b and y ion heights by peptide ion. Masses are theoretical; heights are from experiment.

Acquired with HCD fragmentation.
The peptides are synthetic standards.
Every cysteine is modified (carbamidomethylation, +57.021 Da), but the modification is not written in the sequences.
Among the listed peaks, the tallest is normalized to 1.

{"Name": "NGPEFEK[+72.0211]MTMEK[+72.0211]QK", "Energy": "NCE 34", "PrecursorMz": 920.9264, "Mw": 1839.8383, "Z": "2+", "x": [147.113, 172.072, 269.124, 275.171, 398.167, 475.287, 503.221, 604.330, 735.371, 835.394, 836.418, 967.459, 1167.575, 1296.617, 1443.686, 1572.728], "int": [0.26, 0.09, 0.44, 0.31, 0.11, 1.00, 0.12, 0.54, 0.60, 0.18, 0.84, 0.93, 0.88, 0.62, 0.51, 0.10], "ion": ["y1", "b2", "b3", "y2", "b4", "y3", "b8(2+)", "y4", "y5", "y12(2+)", "y6", "y7", "y8", "y9", "y10", "y11"]}

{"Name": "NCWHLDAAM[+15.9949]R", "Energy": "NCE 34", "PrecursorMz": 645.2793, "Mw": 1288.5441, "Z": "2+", "x": [175.119, 393.191, 415.203, 464.229, 508.243, 579.255, 692.340, 711.303, 829.398], "int": [1.00, 0.02, 0.08, 0.08, 0.04, 0.15, 0.16, 0.11, 0.14], "ion": ["y1", "y3", "y7(2+)", "y4", "y8(2+)", "y5", "y6", "b5", "y7"]}

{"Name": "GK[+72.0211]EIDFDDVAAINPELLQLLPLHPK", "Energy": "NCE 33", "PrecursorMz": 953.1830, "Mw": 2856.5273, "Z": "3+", "x": [147.113, 244.166, 258.145, 381.224, 387.187, 500.271, 546.248, 581.767, 591.361, 615.298, 699.429, 704.445, 762.367, 817.529, 877.394, 945.588, 992.421, 1058.672, 1091.489, 1162.526, 1171.756, 1233.563, 1300.799, 1346.647, 1397.851, 1511.894, 1624.979, 1696.016, 1767.053], "int": [0.08, 0.25, 1.00, 0.19, 0.80, 0.06, 0.03, 0.02, 0.91, 0.04, 0.06, 0.24, 0.02, 0.17, 0.03, 0.20, 0.09, 0.24, 0.05, 0.03, 0.12, 0.07, 0.05, 0.02, 0.56, 0.32, 0.11, 0.08, 0.04], "ion": ["y1", "y2", "b2", "y3", "b3", "b4", "b9(2+)", "b10(2+)", "y5", "b5", "y12(2+)", "y6", "b6", "y7", "b7", "y8", "b8", "y9", "b9", "b10", "y10", "b11", "y11", "b12", "y12", "y13", "y14", "y15", "y16"]}

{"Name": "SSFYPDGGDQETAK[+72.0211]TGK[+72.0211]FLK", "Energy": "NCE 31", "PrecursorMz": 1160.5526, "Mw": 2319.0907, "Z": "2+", "x": [147.113, 175.071, 260.197, 322.140, 407.265, 485.203, 582.256, 607.381, 664.403, 697.880, 755.393, 765.451, 811.326, 812.415, 918.455, 965.567, 999.986, 1036.604, 1073.521, 1137.651, 1266.694, 1394.753, 1509.780, 1566.801, 1623.822, 1738.849, 1835.902], "int": [0.09, 0.05, 0.02, 0.56, 0.24, 0.21, 0.07, 0.01, 0.20, 0.12, 0.03, 0.17, 0.02, 0.10, 1.00, 0.01, 0.44, 0.09, 0.08, 0.21, 0.07, 0.07, 0.03, 0.11, 0.03, 0.06, 0.23], "ion": ["y1", "b2", "y2", "b3", "y3", "b4", "b5", "y4", "y5", "y11(2+)", "y12(2+)", "y6", "b8", "y14(2+)", "y16(2+)", "y7", "y17(2+)", "y8", "y18(2+)", "y9", "y10", "y11", "y12", "y13", "y14", "y15", "y16"]}

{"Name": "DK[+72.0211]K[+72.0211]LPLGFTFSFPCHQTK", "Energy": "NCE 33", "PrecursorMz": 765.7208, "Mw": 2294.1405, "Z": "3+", "x": [147.113, 248.160, 316.150, 376.219, 385.684, 513.278, 516.266, 629.350, 896.509, 990.506, 1043.577, 1456.668], "int": [0.20, 0.06, 0.37, 0.09, 0.05, 0.14, 1.00, 0.13, 0.07, 0.11, 0.07, 0.09], "ion": ["y1", "y2", "b2", "y3", "y6(2+)", "y4", "b3", "b4", "b7", "y16(2+)", "b8", "y12"]}

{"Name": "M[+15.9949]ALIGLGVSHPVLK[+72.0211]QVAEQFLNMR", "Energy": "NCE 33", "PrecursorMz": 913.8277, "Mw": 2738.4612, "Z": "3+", "x": [175.119, 219.080, 306.159, 332.164, 420.202, 445.248, 502.269, 533.286, 680.355, 808.413, 872.974, 937.456, 941.504, 985.020, 1008.493, 1063.065, 1107.562, 1119.607, 1148.118, 1204.660, 1235.620, 1261.202, 1296.720, 1435.736, 1548.820, 1647.889, 1744.941, 1882.000, 1969.032], "int": [0.12, 0.72, 0.05, 1.00, 0.10, 0.05, 0.06, 0.13, 0.09, 0.16, 0.04, 0.15, 0.07, 0.03, 0.41, 0.04, 0.20, 0.02, 0.27, 0.16, 0.20, 0.07, 0.03, 0.19, 0.13, 0.05, 0.58, 0.02, 0.02], "ion": ["y1", "b2", "y2", "b3", "y3", "b4", "b5", "y4", "y5", "y6", "y14(2+)", "y7", "y15(2+)", "y16(2+)", "y8", "y18(2+)", "y9", "y19(2+)", "y20(2+)", "y21(2+)", "y10", "y22(2+)", "y23(2+)", "y11", "y12", "y13", "y14", "y15", "y16"]}

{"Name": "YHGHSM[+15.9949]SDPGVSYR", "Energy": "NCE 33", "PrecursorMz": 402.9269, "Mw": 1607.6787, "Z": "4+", "x": [175.119, 213.111, 291.625, 301.130, 338.182, 365.142, 408.658, 425.214, 466.172, 495.210, 524.283, 581.304, 931.336], "int": [0.36, 0.04, 0.03, 0.19, 0.23, 0.08, 0.03, 1.00, 0.50, 0.07, 0.16, 0.06, 0.18], "ion": ["y1", "y3(2+)", "b5(2+)", "b2", "y2", "b6(2+)", "b7(2+)", "y3", "b8(2+)", "b4", "y4", "y5", "b8"]}

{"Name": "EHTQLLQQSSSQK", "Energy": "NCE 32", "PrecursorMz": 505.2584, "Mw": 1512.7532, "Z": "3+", "x": [147.113, 225.121, 267.109, 275.171, 305.153, 332.667, 361.695, 362.203, 368.156, 396.696, 425.725, 449.235, 453.238, 489.754, 496.215, 509.780, 536.267, 609.299, 620.302, 664.326, 722.383, 792.385, 850.442, 905.469], "int": [0.11, 0.01, 0.22, 0.03, 0.05, 0.02, 0.05, 0.17, 0.06, 0.01, 0.01, 0.25, 0.02, 0.01, 0.44, 0.01, 0.52, 1.00, 0.01, 0.39, 0.23, 0.27, 0.06, 0.02], "ion": ["y1", "y4(2+)", "b2", "y2", "b5(2+)", "y6(2+)", "b6(2+)", "y3", "b3", "y7(2+)", "b7(2+)", "y4", "y8(2+)", "b8(2+)", "b4", "y9(2+)", "y5", "b5", "b11(2+)", "y6", "b6", "y7", "b7", "y8"]}

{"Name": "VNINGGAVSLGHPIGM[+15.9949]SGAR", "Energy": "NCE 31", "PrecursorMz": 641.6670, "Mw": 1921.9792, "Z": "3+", "x": [175.119, 214.119, 246.156, 269.126, 303.178, 327.203, 354.179, 390.210, 471.235, 499.745, 537.245, 556.287, 594.266, 599.803, 626.326, 649.338, 684.856, 707.350, 713.367, 741.878, 767.396, 798.899, 804.403, 812.426, 839.422, 855.441, 912.463, 941.462, 998.484, 1111.568, 1198.600, 1216.643, 1297.668, 1596.791], "int": [0.19, 1.00, 0.01, 0.01, 0.02, 0.12, 0.04, 0.02, 0.01, 0.06, 0.03, 0.06, 0.06, 0.17, 0.01, 0.15, 0.02, 0.05, 0.08, 0.23, 0.10, 0.44, 0.58, 0.01, 0.02, 0.17, 0.02, 0.10, 0.13, 0.05, 0.08, 0.01, 0.01, 0.01], "ion": ["y1", "b2", "y2", "y5(2+)", "y3", "b3", "y7(2+)", "y4", "y9(2+)", "y10(2+)", "y5", "y11(2+)", "y6", "y12(2+)", "b7", "y13(2+)", "y14(2+)", "y7", "y15(2+)", "y16(2+)", "b16(2+)", "y17(2+)", "y8", "b9", "b18(2+)", "y18(2+)", "y19(2+)", "y9", "y10", "y11", "y12", "b13", "y13", "y17"]}

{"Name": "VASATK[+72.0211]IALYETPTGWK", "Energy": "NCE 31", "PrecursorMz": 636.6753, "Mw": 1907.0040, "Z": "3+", "x": [147.113, 171.113, 258.145, 294.661, 315.676, 329.182, 333.192, 345.184, 372.219, 390.214, 407.737, 430.230, 491.261, 547.779, 588.314, 630.346, 689.362, 743.430, 790.422, 818.404, 981.468, 1094.552, 1165.589, 1278.673, 1518.805], "int": [1.00, 0.47, 0.18, 0.15, 0.17, 0.08, 0.13, 0.09, 0.07, 0.15, 0.13, 0.92, 0.15, 0.05, 0.97, 0.31, 0.44, 0.09, 0.01, 0.42, 0.57, 0.35, 0.18, 0.01, 0.01], "ion": ["y1", "b2", "b3", "y5(2+)", "b6(2+)", "b4", "y2", "y6(2+)", "b7(2+)", "y3", "b8(2+)", "b5", "y4", "y9(2+)", "y5", "b6", "y6", "b7", "y13(2+)", "y7", "y8", "y9", "y10", "y11", "b14"]}